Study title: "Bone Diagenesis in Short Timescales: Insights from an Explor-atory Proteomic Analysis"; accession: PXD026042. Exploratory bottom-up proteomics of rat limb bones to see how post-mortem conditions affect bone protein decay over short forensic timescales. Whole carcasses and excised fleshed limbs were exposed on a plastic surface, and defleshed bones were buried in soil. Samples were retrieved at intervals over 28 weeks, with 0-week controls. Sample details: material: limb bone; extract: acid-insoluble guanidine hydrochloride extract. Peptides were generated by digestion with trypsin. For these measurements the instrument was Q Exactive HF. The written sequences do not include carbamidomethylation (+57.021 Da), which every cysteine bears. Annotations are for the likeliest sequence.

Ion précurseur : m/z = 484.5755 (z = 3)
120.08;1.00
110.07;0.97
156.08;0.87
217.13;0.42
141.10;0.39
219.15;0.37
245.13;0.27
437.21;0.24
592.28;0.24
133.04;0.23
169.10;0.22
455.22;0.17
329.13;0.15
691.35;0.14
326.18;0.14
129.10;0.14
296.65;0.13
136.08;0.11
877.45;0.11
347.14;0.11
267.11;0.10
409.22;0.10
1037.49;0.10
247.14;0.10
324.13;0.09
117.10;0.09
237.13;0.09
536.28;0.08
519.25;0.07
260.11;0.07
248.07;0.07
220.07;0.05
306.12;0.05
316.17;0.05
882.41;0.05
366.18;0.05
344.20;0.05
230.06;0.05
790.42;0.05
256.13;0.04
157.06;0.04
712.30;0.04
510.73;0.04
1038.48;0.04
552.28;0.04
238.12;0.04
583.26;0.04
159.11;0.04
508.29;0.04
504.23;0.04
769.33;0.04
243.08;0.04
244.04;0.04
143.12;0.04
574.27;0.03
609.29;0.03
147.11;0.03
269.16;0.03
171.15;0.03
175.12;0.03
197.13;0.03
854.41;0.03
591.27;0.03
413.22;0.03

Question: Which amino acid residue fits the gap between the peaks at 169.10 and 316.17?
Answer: The step is 147.07; phenylalanine (F) has residue mass 147.07 and matches it.

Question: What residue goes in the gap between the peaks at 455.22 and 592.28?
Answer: The interval measures 137.06 and matches histidine (H), residue mass 137.06.

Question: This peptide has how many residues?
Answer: Length: 13 residues.

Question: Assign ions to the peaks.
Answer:
y1	156.08
y2	269.16
y3	326.18
y4	455.22
y5	592.28
y5²⁺	296.65
y6	691.35
y7	790.42
y8	877.45
y9	1037.49
y9²⁺	519.25
b2	169.10
b3	316.17
y4-H2O	437.21
y5-H2O	574.27
a2	141.10
internal-PF-CO	217.13
internal-FV-CO	219.15
internal-CS-CO	220.07
internal-CS-H2O	230.06
internal-VH	237.13
internal-PF	245.13
internal-FV	247.14
internal-CS	248.07
internal-VC	260.11
internal-HE	267.11
internal-HEG-H2O	306.12
internal-HEG	324.13
internal-VCS-H2O	329.13
internal-PFV	344.20
internal-VCS	347.14
internal-VHE	366.18
internal-PFVC	504.23
immonium H	110.07
immonium F	120.08
immonium C(cam)	133.04

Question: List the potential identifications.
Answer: APFVCSVVHEGLH
Confidence: confident, 99%

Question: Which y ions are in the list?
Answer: y1, y2, y3, y4, y5, y6, y7, y8 and y9.